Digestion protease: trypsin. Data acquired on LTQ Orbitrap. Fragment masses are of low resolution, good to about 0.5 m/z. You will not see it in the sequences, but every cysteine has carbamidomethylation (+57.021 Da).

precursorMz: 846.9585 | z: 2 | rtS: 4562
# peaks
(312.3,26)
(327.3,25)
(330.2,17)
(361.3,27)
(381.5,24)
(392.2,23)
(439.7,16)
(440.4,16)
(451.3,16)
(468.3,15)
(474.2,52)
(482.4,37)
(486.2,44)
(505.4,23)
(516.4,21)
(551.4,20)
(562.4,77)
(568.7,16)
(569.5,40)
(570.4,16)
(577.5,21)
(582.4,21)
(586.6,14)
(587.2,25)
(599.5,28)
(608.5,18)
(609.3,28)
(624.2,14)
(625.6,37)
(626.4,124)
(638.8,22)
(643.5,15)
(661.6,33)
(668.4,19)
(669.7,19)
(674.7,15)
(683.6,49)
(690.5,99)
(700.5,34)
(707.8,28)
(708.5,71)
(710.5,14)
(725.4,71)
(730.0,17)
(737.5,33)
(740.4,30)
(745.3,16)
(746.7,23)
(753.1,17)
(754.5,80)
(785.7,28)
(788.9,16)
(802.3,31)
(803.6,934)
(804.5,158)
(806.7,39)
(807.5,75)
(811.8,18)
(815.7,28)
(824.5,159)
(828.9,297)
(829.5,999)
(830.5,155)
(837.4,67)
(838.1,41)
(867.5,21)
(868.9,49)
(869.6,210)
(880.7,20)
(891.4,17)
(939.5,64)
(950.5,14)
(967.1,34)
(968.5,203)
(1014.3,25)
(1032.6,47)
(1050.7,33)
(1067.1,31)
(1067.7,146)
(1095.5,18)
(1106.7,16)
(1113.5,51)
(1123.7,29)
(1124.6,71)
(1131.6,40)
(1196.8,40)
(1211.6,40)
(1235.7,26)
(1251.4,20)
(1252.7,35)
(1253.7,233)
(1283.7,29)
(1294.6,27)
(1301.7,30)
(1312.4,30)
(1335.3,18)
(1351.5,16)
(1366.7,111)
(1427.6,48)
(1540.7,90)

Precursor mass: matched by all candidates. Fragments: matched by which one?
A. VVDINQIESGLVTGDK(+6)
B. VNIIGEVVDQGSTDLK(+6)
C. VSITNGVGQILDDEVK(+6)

B fits best. How many b and y ions does each candidate match? 5 for A, 23 for B and 4 for C.

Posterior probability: 99%
Assignments: {"y12": 1253.7, "y8": 869.6, "y9": 968.5, "b8": 824.5, "y10 or b10": 1067.7, "y6 or b6": 626.4, "y13": 1366.7, "b15": 1540.7, "y7": 754.5, "b8-NH3": 807.5, "b7": 725.4, "b11": 1124.6, "b9": 939.5, "b14": 1427.6, "precursor-H2O++": 838.1, "b12": 1211.6, "y4": 482.4, "y14++": 740.4, "b13-H2O": 1294.6, "y12-H2O": 1235.7, "b3": 327.3}